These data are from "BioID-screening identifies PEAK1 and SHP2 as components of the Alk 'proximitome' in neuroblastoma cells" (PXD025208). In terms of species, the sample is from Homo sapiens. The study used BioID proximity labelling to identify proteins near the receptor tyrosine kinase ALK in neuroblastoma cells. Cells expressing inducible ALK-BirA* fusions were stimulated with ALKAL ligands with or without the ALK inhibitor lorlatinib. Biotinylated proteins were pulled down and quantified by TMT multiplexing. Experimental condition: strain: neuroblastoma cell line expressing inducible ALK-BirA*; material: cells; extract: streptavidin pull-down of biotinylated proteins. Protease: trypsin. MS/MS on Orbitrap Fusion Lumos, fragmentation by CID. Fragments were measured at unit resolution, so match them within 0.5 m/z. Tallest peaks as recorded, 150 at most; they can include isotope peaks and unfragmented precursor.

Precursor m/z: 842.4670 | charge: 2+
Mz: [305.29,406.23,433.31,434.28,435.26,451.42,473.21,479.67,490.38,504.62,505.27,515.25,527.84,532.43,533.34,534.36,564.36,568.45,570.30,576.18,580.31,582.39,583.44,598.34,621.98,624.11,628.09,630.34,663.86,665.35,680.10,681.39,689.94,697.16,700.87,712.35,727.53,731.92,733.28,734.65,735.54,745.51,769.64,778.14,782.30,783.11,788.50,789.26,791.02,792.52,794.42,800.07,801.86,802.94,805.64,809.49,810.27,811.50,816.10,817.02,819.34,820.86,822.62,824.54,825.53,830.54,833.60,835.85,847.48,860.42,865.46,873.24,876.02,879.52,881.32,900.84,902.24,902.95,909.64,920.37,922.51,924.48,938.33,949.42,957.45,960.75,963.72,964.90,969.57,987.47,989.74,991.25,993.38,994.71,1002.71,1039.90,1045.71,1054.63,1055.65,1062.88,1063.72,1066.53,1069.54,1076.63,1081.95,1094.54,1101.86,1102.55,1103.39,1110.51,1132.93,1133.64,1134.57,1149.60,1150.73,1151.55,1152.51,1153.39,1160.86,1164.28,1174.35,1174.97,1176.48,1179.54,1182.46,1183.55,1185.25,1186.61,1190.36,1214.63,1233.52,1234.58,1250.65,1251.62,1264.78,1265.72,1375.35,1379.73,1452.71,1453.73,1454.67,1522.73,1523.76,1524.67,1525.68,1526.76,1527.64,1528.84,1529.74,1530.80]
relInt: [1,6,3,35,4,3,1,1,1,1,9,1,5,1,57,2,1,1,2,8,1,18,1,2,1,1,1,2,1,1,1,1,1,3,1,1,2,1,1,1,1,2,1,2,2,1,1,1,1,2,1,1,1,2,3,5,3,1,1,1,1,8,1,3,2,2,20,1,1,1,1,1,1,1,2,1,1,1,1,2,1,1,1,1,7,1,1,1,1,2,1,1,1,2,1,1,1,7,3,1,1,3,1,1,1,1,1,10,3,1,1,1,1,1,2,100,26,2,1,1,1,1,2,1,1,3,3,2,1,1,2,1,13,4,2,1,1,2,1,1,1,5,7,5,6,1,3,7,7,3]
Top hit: [TMTpro]-EVPPPYDMK[TMTpro] (confidence 0.99)
Monoisotopic mass: 1682.9199 Da
Precursor mass error: -0.3 ppm
Explained intensity: 64%
Bond coverage: 8 of 8
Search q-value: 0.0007
Observed mass: 1682.919 Da
Order not shown by the fragments: none
Peaks accounted for:
| m/z | ion |
|---|---|
| 1151.55 | y7 |
| 533.34 | b2 |
| 434.28 | b1 |
| 1152.51 | y7 isotope |
| 833.60 | precursor-H2O 2+ |
| 582.39 | y2 |
| 1250.65 | y8 |
| 1102.55 | b7 |
| 505.27 | a2 |
| 576.18 | y7 2+ |
| 1054.63 | y6 |
| 957.45 | y5 |
| 406.23 | a1 |
| 527.84 | y6 2+ |
| 1251.62 | y8 isotope |
| 435.26 | b1 isotope |
| 1055.65 | y6 isotope |
| 451.42 | y1 |
| 1103.39 | b7 isotope |
| 824.54 | b5 |
| 433.31 | y1-H2O |
| 630.34 | b3 |
| 1233.52 | b8 |
| 987.47 | b6 |
| 534.36 | b2 isotope |
| 583.44 | y2 isotope |
| 1234.58 | b8 isotope |